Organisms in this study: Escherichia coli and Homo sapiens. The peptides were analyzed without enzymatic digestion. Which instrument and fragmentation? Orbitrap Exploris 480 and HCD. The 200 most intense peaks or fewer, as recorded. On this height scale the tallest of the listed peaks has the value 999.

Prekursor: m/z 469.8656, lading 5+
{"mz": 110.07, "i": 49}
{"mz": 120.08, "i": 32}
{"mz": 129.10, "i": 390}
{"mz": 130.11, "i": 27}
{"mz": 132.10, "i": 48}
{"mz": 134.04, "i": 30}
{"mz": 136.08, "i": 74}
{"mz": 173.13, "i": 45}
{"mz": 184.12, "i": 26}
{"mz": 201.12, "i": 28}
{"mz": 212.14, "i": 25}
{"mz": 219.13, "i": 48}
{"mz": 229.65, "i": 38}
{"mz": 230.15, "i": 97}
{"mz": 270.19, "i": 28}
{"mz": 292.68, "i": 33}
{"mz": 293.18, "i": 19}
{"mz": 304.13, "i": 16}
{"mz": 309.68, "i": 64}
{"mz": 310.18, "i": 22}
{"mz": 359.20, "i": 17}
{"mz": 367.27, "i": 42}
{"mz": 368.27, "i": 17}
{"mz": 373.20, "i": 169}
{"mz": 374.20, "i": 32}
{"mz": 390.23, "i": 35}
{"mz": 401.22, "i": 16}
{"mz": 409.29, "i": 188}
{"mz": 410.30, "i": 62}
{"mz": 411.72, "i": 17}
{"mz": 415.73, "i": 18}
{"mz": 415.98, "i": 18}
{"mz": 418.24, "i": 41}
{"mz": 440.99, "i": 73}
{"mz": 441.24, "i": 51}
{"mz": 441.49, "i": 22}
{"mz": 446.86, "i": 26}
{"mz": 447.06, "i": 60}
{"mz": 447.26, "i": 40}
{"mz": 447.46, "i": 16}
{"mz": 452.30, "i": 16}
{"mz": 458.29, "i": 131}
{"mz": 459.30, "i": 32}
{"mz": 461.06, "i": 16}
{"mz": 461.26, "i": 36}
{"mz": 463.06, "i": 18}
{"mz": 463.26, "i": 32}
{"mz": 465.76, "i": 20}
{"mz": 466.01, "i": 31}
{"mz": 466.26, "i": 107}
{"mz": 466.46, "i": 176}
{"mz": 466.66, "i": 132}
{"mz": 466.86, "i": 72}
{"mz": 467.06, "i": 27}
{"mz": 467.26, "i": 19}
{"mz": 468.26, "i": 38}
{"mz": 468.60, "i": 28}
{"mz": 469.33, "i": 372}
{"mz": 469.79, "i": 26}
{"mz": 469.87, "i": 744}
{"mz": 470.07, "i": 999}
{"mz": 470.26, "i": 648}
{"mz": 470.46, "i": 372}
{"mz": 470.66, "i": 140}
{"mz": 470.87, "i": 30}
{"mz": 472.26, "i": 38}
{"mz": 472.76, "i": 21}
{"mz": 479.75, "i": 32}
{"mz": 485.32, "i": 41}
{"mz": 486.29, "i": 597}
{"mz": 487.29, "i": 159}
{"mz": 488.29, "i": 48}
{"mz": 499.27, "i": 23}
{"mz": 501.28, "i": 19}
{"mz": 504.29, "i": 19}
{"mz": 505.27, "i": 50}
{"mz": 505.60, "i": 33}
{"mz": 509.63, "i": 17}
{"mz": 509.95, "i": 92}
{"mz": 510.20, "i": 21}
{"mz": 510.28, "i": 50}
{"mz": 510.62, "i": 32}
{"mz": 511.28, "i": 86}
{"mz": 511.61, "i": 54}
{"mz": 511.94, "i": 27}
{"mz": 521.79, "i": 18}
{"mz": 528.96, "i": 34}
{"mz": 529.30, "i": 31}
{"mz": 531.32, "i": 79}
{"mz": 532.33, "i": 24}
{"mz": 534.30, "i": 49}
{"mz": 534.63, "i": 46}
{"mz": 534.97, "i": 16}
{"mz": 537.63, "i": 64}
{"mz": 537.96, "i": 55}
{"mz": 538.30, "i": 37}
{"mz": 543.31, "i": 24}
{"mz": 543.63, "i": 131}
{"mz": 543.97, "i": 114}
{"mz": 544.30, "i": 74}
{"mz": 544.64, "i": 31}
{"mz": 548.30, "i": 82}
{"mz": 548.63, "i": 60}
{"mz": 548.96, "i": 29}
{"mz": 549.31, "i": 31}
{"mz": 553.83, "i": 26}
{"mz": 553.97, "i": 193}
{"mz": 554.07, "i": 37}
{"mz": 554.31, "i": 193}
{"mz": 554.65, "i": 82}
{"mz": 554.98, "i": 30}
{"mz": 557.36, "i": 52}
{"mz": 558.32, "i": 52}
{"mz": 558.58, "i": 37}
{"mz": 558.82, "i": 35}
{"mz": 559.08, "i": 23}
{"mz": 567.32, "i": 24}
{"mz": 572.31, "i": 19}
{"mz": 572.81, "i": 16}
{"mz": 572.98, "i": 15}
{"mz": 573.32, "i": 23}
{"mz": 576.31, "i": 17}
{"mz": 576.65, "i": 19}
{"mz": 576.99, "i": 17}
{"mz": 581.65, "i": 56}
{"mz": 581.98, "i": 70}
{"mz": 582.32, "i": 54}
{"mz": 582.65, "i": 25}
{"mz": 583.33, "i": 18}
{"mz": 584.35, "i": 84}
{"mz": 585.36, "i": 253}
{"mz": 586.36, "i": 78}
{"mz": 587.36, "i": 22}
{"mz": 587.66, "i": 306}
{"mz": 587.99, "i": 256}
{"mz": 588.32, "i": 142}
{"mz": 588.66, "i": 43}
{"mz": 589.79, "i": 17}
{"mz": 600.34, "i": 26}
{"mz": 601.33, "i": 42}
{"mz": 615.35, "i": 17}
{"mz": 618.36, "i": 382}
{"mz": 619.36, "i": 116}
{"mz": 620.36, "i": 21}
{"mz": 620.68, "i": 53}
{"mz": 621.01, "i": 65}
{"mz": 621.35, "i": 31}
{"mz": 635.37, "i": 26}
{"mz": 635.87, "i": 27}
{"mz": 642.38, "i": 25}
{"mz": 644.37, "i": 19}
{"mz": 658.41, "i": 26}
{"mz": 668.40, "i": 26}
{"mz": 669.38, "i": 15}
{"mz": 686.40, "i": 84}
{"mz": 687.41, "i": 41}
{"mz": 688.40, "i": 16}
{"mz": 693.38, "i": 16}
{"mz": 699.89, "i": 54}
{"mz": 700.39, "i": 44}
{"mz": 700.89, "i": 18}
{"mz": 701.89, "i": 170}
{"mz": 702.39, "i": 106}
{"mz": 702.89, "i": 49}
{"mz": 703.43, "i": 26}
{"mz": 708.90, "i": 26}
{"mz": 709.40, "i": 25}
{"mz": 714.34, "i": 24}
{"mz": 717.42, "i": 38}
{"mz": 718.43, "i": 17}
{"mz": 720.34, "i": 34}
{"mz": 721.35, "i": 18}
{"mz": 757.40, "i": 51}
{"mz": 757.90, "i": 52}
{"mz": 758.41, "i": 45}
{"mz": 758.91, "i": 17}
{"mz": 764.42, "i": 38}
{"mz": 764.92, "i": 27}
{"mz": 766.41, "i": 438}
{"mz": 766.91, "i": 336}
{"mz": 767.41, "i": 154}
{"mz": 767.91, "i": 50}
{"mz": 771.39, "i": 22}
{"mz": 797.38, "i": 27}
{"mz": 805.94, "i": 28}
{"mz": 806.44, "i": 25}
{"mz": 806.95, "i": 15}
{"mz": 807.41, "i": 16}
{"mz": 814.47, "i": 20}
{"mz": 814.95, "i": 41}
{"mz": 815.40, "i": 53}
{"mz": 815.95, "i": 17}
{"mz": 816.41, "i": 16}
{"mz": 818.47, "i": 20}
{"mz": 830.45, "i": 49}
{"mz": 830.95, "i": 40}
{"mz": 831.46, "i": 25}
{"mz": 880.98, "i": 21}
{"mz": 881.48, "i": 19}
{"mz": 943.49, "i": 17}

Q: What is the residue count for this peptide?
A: The peptide is 20 residues long.

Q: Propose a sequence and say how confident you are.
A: RICIVTKEGIREETVSLRKD (high)

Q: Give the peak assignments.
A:
134.04	y_1
173.13	internal-VT-CO
201.12	internal-VT
212.14	internal-TK-H2O
230.15	internal-TK
270.19	b_2
309.68	y_5^2
310.18	y_5^2 iso1
373.20	b_3
374.20	b_3 iso1
401.22	y_3-NH3
418.24	y_3
458.29	a_4
459.30	a_4 iso1
463.26	b_8-H2O^2
466.26	precursor-H2O^5
466.46	precursor-NH3^5
466.66	precursor-NH3^5 iso1
466.86	precursor-NH3^5 iso2
467.06	precursor-NH3^5 iso3
468.26	y_12^3
468.60	y_12^3 iso1
469.87	precursor^5
470.07	precursor^5 iso1
485.32	internal-SLRK
486.29	b_4
487.29	b_4 iso1
509.95	b_13^3
510.28	b_13^3 iso1
510.62	b_13^3 iso2
511.28	y_13^3
511.61	y_13^3 iso1
511.94	y_13^3 iso2
531.32	y_4
532.33	y_4 iso1
543.63	b_14^3
543.97	b_14^3 iso1
544.30	b_14^3 iso2
544.64	b_14^3 iso3
553.97	y_14^3
554.31	y_14^3 iso1
554.65	y_14^3 iso2
554.98	y_14^3 iso3
557.36	a_5
576.65	b_15^3
576.99	b_15^3 iso1
585.36	b_5
586.36	b_5 iso1
587.36	b_5 iso2
587.66	y_15^3
587.99	y_15^3 iso1
588.32	y_15^3 iso2
588.66	y_15^3 iso3
600.34	y_5-H2O
601.33	y_5-NH3
618.36	y_5
619.36	y_5 iso1
620.36	y_5 iso2
620.68	y_16^3
621.01	y_16^3 iso1
621.35	y_16^3 iso2
635.37	b_11^2
635.87	b_11^2 iso1
658.41	a_6
668.40	b_6-H2O
669.38	b_6-NH3
686.40	b_6
687.41	b_6 iso1
693.38	y_12-NH3^2
699.89	b_12^2
700.39	b_12^2 iso1
700.89	b_12^2 iso2
701.89	y_12^2
702.39	y_12^2 iso1
702.89	y_12^2 iso2
717.42	y_6
718.43	y_6 iso1
757.40	y_13-H2O^2
757.90	y_13-H2O^2 iso1
758.41	y_13-H2O^2 iso2
758.91	y_13-H2O^2 iso3
764.42	b_13^2
764.92	b_13^2 iso1
766.41	y_13^2
766.91	y_13^2 iso1
767.41	y_13^2 iso2
767.91	y_13^2 iso3
805.94	b_14-H2O^2
806.44	b_14-H2O^2 iso1
806.95	b_14-H2O^2 iso2
814.95	b_14^2
818.47	y_7
830.45	y_14^2
830.95	y_14^2 iso1
831.46	y_14^2 iso2
880.98	y_15^2

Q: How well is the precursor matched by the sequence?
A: Calc. m/z 469.8652, error +0.8 ppm.

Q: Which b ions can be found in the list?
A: b2, b3, b4, b5, b6, b11, b12, b13, b14 and b15.

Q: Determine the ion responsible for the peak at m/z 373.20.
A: Peak at m/z 373.20, assigned b_3: the first 3 residues (RIC), charge 1+.